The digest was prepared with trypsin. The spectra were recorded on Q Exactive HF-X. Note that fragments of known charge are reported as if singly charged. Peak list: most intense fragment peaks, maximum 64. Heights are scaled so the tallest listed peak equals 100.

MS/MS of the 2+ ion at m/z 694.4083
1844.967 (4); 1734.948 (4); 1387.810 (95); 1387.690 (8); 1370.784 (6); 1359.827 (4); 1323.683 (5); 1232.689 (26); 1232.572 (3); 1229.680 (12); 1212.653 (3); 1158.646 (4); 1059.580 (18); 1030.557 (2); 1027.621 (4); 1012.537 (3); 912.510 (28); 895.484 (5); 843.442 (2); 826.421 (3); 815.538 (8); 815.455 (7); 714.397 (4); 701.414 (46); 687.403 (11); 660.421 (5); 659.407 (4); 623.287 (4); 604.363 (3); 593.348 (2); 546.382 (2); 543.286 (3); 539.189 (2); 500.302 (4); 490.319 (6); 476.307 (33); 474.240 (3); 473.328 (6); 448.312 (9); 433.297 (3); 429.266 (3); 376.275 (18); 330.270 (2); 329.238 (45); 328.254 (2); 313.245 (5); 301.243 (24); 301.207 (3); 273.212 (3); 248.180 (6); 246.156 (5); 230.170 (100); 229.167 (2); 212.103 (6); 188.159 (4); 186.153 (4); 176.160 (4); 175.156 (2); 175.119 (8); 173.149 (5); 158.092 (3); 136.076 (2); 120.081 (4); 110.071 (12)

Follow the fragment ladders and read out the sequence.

Charge 2+ and m/z 694.4083 put the neutral mass of the precursor at 1386.802 Da.

The y-ion series, read from the C-terminus, with a start of 19.018 (water plus a proton):
y1 376.275: +357.257 = K(+229.16)
y2 490.319: +114.044 = N
y3 604.363: +114.044 = N
y4 701.414: +97.051 = P
y5 815.455: +114.041 = N
y6 912.510: +97.055 = P
y7 1059.580: +147.070 = F
Spacing between the final y ion and MH+: 328.23 = V with the terminal +229.16

b ladder, starting at 1.007 for a proton, read from the N-terminus:
b1 329.238: +328.231 = V with the terminal +229.16
b2 476.307: +147.069 = F
b4 687.403: +211.096 = a mass that would fit N + P
b? 1012.537: +325.134 = a gap (residues unknown)
MH+ less water exceeds the last b ion by 357.26, corresponding to K(+229.16)

Peptide: [+229.1629]-VFPNPNNK[+229.1629] | calculated mass: 1386.803 Da.

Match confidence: 99%
Labelled peaks: 120.08 is imm(F); 230.17 is whole tag; 301.24 is a1; 329.24 is b1; 376.28 is y1; 448.31 is a2; 476.31 is b2; 490.32 is y2; 604.36 is y3; 659.41 is a4; 687.40 is b4; 701.41 is y4; 815.46 is y5; 895.48 is y6-NH3; 912.51 is y6; 1012.54 is b7; 1059.58 is y7; 1387.81 is parent